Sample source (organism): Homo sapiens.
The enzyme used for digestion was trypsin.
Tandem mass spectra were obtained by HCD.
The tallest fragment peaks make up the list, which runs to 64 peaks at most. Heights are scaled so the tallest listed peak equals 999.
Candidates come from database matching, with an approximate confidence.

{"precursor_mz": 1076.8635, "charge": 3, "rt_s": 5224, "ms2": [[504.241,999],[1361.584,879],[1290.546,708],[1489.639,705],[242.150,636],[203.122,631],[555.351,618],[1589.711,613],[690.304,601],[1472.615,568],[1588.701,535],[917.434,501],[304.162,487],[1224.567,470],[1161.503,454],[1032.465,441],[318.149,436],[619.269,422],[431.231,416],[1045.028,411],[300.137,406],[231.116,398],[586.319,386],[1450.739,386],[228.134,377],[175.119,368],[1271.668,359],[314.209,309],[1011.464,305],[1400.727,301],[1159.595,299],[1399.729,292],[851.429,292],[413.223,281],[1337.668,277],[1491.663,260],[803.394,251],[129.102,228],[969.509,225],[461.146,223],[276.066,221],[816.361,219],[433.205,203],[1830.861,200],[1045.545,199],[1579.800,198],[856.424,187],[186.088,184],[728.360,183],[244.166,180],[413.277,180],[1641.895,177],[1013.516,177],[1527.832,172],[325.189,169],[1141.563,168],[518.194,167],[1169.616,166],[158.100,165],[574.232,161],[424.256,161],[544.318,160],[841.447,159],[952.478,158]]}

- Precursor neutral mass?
  The value is 3227.569 Da, the product of (m/z − 1.00728) and 3.

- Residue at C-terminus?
  It is arginine (R).

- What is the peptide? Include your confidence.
  MVSLLQEKNDLQLQVQAEQ[+0.9840]DNLADAEER (0.99)

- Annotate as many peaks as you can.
  175.119 -> y1, 203.122 -> a2, 228.134 -> QV internal, 231.116 -> b2, 242.150 -> LQ internal, 300.137 -> b3-H2O, 304.162 -> y2, 314.209 -> SLL internal, 318.149 -> b3, 413.223 -> b4-H2O, 413.277 -> VSLL internal, 431.231 -> b4, 433.205 -> y3, 504.241 -> y4, 544.318 -> b5, 619.269 -> y5, 690.304 -> y6, 803.394 -> y7, 917.434 -> y8, 1032.465 -> y9, 1141.563 -> b10-NH3, 1161.503 -> y10, 1271.668 -> b11, 1290.546 -> y11, 1361.584 -> y12, 1399.729 -> b12, 1400.727 -> b12+i, 1472.615 -> y13-NH3, 1489.639 -> y13, 1588.701 -> y14, 1589.711 -> y14+i

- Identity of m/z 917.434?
  The ion at m/z 917.434 is y8, corresponding to the last 8 residues (NLADAEER), charge 1+.

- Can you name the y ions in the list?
  y1, y2, y3, y4, y5, y6, y7, y8, y9, y10, y11, y12, y13 and y14.